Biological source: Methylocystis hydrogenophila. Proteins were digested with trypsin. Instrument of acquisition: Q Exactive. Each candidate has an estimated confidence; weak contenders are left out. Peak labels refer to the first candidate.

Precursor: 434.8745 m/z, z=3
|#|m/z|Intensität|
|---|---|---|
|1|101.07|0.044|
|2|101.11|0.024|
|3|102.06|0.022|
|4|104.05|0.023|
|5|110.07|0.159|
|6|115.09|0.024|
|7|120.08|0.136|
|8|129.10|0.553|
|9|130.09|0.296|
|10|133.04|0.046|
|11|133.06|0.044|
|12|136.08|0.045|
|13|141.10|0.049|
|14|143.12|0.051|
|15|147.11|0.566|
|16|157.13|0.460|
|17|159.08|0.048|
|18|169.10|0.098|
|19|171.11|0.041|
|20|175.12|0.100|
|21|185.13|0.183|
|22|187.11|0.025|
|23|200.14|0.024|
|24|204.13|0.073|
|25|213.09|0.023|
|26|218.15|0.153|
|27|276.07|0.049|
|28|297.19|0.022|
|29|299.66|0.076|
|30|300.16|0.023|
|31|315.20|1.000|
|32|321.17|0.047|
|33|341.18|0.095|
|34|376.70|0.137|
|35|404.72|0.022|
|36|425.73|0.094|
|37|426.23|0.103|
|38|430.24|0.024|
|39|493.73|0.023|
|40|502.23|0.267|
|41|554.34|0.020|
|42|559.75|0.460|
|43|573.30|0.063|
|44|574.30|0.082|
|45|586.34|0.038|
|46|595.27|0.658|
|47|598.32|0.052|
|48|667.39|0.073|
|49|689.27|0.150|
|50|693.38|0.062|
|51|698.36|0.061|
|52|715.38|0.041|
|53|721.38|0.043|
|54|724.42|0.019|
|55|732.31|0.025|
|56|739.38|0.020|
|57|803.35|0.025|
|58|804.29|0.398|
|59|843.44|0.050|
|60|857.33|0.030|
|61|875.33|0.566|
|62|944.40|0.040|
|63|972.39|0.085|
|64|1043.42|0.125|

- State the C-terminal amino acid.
  K (lysine).

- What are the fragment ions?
  147.11,y1
218.15,y2
315.20,y3
715.38,y6
843.44,y7
502.23,y8++
559.75,y9++
595.27,y10++
185.13,b2
300.16,b3
129.10,y1-H2O
130.09,y1-NH3
200.14,y2-H2O
297.19,y3-H2O
157.13,a2
141.10,internal PA-CO
169.10,internal PA
213.09,internal DP
276.07,internal DC[+57.0215]
101.07,immonium Q
101.11,immonium K
102.06,immonium E
133.04,immonium C(cam)

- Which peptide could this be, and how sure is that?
  LADC[+57.0215]QERDPAK
Confidence: very high